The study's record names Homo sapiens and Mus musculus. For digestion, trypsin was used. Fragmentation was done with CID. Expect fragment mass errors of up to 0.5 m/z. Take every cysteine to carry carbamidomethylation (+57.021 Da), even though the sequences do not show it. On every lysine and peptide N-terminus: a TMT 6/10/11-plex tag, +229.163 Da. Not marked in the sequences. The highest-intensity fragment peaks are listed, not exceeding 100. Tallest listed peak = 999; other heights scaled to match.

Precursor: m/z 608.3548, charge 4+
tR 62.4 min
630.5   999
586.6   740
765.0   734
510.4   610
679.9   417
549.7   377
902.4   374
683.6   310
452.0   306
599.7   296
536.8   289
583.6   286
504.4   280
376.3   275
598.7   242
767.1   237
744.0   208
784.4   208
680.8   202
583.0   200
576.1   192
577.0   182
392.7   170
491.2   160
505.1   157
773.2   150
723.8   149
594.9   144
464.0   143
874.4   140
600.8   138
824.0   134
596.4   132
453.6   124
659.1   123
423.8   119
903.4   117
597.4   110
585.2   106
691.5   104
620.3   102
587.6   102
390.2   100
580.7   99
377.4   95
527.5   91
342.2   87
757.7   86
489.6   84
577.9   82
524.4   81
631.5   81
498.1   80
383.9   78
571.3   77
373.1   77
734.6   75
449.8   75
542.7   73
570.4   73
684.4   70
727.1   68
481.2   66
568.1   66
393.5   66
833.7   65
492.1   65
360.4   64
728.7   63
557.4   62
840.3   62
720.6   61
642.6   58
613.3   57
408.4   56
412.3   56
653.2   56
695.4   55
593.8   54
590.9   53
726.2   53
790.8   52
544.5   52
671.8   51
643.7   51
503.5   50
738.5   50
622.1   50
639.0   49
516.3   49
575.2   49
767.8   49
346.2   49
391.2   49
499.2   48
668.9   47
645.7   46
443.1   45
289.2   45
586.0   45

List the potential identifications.
1. LNLLTCQVKPNAEDK: very strong

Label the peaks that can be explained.
630.5: y7++
586.6: b8++
765.0: b9++
679.9: y8++
549.7: y10+++
902.4: y6
683.6: b4
536.8: b7++
376.3: y1
744.0: y9++
784.4: b5
491.2: y2
874.4: y11++
824.0: y10++
903.4: y6 isotope
620.3: y3
377.4: y1 isotope
570.4: b3
684.4: b4 isotope
492.1: y2 isotope

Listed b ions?
b3, b4, b5, b7, b8 and b9.